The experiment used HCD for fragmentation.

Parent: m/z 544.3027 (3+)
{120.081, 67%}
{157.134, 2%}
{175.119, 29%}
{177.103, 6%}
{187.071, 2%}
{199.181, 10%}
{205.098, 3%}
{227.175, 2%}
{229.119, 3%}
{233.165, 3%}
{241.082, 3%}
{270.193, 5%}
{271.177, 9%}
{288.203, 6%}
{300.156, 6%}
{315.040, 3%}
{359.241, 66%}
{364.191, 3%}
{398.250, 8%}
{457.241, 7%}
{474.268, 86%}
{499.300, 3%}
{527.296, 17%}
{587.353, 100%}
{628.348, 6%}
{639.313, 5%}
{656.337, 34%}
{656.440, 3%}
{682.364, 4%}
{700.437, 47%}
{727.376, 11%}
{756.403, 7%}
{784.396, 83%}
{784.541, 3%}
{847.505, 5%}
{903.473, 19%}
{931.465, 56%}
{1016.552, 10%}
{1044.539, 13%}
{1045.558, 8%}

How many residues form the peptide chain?
Number of residues: 14.

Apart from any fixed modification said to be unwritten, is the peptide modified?
Negative.

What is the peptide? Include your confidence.
RIQEEAGFLIDALR
Probability: 0.99

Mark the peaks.
587.353 y5, 474.268 y4, 784.396 b7, 120.081 imm. F, 359.241 y3, 931.465 b8, 700.437 y6, 656.337 b5, 175.119 y1, 903.473 a8, 527.296 b4, 1044.539 b9, 727.376 b6, 1016.552 a9, 199.181 int(LI-CO), 271.177 y2-NH3, 398.250 b3, 457.241 y4-NH3, 756.403 a7, 300.156 int(IDA), 288.203 y2, 177.103 int(GF-CO), 847.505 y7, 270.193 b2, 639.313 b5-NH3, 229.119 int(ID), 499.300 a4, 364.191 b6(2+), 205.098 int(GF), 187.071 int(DA), 227.175 int(LI)

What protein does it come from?
Cytochrome P450 2A13 (CYP2A13, Q16696), residues 148 to 161; number of other genes with the same peptide: 1.

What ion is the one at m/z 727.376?
m/z 727.376 is identified as b6, representing the first 6 residues (RIQEEA), charge 1+.

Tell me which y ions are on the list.
y1, y2, y3, y4, y5, y6 and y7.

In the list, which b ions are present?
b2, b3, b4, b5, b6, b7, b8 and b9.